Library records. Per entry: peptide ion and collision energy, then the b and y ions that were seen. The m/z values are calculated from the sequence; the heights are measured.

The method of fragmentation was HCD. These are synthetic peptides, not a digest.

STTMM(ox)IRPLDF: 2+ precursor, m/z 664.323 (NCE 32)
166.086 330 y1
189.087 327 b2
281.113 308 y2
290.135 150 b3
394.197 35 y3
419.202 15 b7++
421.175 57 b4
454.239 46 y7++
491.250 437 y4
519.759 104 y8++
568.211 65 b5
570.283 50 y9++
647.351 836 y5
760.435 895 y6
837.396 347 b7
907.471 999 y7
1038.511 598 y8
1047.533 95 b9
1139.559 471 y9
1162.559 79 b10

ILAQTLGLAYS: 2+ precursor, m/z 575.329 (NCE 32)
106.050 392 y1
227.175 399 b2
269.113 999 y2
527.319 121 b5
640.403 125 b6
697.424 609 b7
810.508 314 b8
881.545 174 b9

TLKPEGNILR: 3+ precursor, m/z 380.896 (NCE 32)
175.119 566 y1
201.147 21 y3++
215.139 130 b2
288.203 742 y2
343.234 14 b3
399.727 300 y7++
401.287 323 y3
440.287 19 b4
463.775 143 y8++
515.330 130 y4
569.329 11 b5
572.352 391 y5
626.351 42 b6
701.394 310 y6
740.394 47 b7
798.447 999 y7